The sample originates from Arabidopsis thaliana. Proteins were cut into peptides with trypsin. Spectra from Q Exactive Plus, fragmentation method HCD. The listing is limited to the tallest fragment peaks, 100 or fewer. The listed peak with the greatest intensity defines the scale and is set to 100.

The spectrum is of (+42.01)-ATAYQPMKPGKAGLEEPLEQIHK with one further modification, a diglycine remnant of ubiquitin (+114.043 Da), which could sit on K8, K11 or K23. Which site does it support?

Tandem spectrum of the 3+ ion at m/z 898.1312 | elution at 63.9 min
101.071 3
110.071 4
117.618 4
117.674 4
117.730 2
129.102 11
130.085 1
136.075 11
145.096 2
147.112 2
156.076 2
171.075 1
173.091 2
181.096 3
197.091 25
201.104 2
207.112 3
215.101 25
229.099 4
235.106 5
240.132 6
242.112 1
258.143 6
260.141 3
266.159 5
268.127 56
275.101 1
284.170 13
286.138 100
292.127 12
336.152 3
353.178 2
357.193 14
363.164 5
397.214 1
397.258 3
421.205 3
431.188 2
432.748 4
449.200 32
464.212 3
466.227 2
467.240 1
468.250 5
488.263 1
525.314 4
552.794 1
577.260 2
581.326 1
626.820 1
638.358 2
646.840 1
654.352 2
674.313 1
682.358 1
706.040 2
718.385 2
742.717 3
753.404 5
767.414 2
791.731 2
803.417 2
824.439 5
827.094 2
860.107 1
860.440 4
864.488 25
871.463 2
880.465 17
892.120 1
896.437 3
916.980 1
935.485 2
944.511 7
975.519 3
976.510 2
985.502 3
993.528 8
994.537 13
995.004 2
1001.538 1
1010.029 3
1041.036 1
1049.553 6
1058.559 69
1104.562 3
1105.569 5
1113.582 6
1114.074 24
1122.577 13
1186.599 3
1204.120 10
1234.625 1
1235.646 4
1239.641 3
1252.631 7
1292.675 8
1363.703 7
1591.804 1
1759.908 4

For y13^2 at 803.417, y15^2 at 880.465 and y15 at 1759.908, K11 gives a match and placement on K8 gives none. y2 at 284.170, y7 at 864.488 and y11 at 1292.675 will fit K11 but will not fit K23. The position is K11, as in (+42.01)-ATAYQPMKPGK(+114.04)AGLEEPLEQIHK.

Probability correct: 99%
Fragment ions:
immonium Q	101.071
immonium H	110.071
y1-H2O	129.102
y1-NH3	130.085
immonium Y	136.075
int(TA-CO)	145.096
y1	147.112
int(TA)	173.091
b2-H2O	197.091
int(PM-CO)	201.104
int(AY-CO)	207.112
b2	215.101
int(PM)	229.099
int(AY)	235.106
a3	258.143
int(MK)	260.141
y2-H2O	266.159
b3-H2O	268.127
y2	284.170
b3	286.138
int(YQ)	292.127
int(TAY)	336.152
int(PMK)	357.193
int(AYQ)	363.164
int(PGK(+114.04))	397.214
y3	397.258
a4	421.205
b4-H2O	431.188
y7^2	432.748
b4	449.200
int(TAYQ)	464.212
int(PGK(+114.04)A)	468.250
y8-H2O^2	488.263
y4	525.314
b5	577.260
int(PLEQI)	581.326
int(PGK(+114.04)AGL)	638.358
y11^2	646.840
y5	654.352
b6	674.313
y12^2	682.358
int(PLEQIH)	718.385
int(PMKPGK(+114.04))	753.404
y13^2	803.417
y22^3	860.440
y7	864.488
y15-H2O^2	871.463
y15^2	880.465
parent-H2O^3	892.120
y16^2	944.511
y8-H2O	975.519
y8-NH3	976.510
y8	993.528
y17^2	1010.029
y18-H2O^2	1049.553
y18^2	1058.559
y9-H2O	1104.562
y19-H2O^2	1113.582
y19-NH3^2	1114.074
y9	1122.577
y20^2	1204.120
y10	1235.646
y21^2	1239.641
y11	1292.675
y12	1363.703
y15	1759.908